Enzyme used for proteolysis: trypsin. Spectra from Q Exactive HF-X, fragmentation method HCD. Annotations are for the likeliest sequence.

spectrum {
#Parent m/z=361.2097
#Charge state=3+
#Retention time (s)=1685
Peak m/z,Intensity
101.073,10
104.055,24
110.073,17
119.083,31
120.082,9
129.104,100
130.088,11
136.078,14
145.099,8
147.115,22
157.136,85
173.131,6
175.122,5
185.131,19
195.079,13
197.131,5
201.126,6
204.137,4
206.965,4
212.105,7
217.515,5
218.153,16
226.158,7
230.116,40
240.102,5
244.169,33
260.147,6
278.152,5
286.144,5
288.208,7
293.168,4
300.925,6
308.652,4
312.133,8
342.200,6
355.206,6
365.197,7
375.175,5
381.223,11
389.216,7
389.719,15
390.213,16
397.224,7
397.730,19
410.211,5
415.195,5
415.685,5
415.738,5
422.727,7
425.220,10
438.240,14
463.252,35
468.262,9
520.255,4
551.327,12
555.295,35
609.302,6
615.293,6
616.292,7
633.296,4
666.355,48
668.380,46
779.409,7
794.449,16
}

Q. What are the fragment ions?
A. immonium Q (101.073); immonium H (110.073); y1-H2O (129.104); y1-NH3 (130.088); y1 (147.115); a2 (157.136); b2 (185.131); y2-H2O (226.158); y2 (244.169); y5²⁺ (278.152); internal-SSH (312.133); parent-H2O³⁺ (355.206); y7-H2O²⁺ (389.719); y7-NH3²⁺ (390.213); internal-LSSH (425.220); y4 (468.262); y5 (555.295); y6 (668.380); y7-NH3 (779.409)

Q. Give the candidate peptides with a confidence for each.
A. ALTQLSSHPK - near certain